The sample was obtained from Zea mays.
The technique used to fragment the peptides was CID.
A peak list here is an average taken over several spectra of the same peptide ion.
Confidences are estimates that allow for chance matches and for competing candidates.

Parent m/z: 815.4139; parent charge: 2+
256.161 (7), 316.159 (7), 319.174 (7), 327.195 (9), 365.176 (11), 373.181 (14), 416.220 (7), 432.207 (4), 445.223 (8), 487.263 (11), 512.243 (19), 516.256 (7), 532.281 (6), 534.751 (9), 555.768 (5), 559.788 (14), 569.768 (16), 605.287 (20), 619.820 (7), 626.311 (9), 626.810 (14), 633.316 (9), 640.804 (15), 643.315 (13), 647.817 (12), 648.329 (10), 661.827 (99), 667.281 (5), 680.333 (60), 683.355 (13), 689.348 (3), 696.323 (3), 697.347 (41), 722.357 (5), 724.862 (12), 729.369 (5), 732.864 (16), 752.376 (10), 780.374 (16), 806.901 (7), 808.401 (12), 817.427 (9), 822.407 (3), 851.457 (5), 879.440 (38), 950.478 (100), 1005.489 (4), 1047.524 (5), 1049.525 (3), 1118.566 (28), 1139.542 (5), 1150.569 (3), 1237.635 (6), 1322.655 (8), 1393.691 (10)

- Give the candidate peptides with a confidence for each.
  LAAAGMQHVAPAFGAAF
Assignment confidence: 99%

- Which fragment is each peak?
  256.161 [b3] | 316.159 [int(PAF)] | 327.195 [b4] | 365.176 [y4] | 373.181 [int(PAFG)] | 512.243 [y5] | 559.788 [b12^2] | 633.316 [b13^2] | 643.315 [b7] | 661.827 [b14^2] | 680.333 [y7] | 697.347 [b15^2] | 732.864 [b16^2] | 752.376 [a8] | 780.374 [b8] | 806.901 [precursor-17^2] | 851.457 [a9] | 879.440 [b9] | 950.478 [b10] | 1047.524 [b11] | 1118.566 [b12] | 1322.655 [b14] | 1393.691 [b15]

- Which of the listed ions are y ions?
  y4, y5 and y7.

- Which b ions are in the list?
  b3, b4, b7, b8, b9, b10, b11, b12, b13, b14, b15 and b16.